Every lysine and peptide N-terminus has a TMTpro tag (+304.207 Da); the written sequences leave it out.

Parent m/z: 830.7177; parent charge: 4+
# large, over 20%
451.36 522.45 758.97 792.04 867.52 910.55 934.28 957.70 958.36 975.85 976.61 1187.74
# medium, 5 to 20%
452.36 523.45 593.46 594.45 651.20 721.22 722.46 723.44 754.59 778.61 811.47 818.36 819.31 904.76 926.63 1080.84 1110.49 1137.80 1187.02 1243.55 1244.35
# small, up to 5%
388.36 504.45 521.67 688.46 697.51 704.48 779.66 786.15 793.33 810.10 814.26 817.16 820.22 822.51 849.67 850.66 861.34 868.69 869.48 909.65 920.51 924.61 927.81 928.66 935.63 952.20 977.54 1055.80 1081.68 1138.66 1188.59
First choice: AVMDHVSDSFLETNVPLLVLIEAAK (0.99)
PTMs: only the fixed ones; Chemical formula: C138[13C]14H249N31[15N]4O44S; Calculated mass: 3318.8394 Da; Intensity explained: 37%; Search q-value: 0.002; Source protein: Catenin alpha-1 (CTNNA1, P35221); Protein's organism: Homo sapiens; Precursor neutral mass: 3318.842 Da; Order taken from the database: A1-D4, H5-V6, S7-V15, P16-V19
Explained peaks: 451.36: y1 | 452.36: y1 isotope | 522.45: y2 | 523.45: y2 isotope | 593.46: y3 | 594.45: y3 isotope | 704.48: y4-H2O | 722.46: y4 | 723.44: y4 isotope | 867.52: y21+++ | 957.70: b6 | 975.85: b15++ | 1187.02: b19++

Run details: The sample material stems from Homo sapiens. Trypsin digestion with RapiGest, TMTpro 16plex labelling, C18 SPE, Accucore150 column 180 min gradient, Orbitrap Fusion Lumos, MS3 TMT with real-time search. Experimental condition: strain: HEK293T; material: cultured cells; extract: AHA-labelled newly synthesized proteins, streptavidin enrichment. Proteolytic enzyme: trypsin. For these measurements the instrument was Orbitrap Fusion Lumos and fragmentation was done by CID. Fragment masses are of low resolution, good to about 0.5 m/z.